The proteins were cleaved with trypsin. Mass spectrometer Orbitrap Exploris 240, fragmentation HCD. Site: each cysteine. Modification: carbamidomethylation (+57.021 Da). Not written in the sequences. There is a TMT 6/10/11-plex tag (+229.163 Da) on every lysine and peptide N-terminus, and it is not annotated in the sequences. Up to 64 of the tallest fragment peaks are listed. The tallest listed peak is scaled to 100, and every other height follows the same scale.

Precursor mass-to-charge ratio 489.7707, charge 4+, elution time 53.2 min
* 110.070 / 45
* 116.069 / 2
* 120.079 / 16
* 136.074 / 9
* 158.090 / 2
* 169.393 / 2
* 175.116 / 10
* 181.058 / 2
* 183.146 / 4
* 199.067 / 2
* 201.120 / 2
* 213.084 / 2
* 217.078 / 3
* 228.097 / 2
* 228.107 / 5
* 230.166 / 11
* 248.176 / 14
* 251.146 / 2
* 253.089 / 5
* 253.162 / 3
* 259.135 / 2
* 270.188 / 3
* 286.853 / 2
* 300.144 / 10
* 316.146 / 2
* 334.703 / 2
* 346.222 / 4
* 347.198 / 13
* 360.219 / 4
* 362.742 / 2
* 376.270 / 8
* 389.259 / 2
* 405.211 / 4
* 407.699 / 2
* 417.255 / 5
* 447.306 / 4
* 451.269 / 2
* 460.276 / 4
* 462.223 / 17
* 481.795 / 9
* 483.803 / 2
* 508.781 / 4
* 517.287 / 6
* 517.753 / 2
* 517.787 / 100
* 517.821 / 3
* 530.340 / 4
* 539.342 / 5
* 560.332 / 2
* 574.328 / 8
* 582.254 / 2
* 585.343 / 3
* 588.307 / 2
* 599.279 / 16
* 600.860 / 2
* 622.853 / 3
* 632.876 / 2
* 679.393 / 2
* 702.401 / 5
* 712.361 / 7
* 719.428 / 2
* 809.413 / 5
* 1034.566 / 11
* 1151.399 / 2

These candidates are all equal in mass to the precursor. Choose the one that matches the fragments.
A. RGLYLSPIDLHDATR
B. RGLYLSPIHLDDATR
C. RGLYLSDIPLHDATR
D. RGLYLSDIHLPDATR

Candidate C. The number of matched b and y ions is 11 for A, 6 for B, 16 for C and 11 for D.

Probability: 99%
Explained peaks:
110.070,immonium H
136.074,immonium Y
158.090,y1-NH3
175.116,y1
201.120,internal LS
230.166,whole tag
251.146,internal LH
253.089,internal HD
259.135,y2-NH3
300.144,y5++
316.146,internal LSD
347.198,y3
360.219,b4++
405.211,y7++
451.269,b6-H2O++
460.276,b6++
462.223,y4
508.781,b7-H2O++
517.787,b7++
539.342,b3-NH3
574.328,b8++
582.254,y5-NH3
599.279,y5
622.853,b9++
679.393,b10++
702.401,b4-NH3
712.361,y6
719.428,b4
809.413,y7
1034.566,b7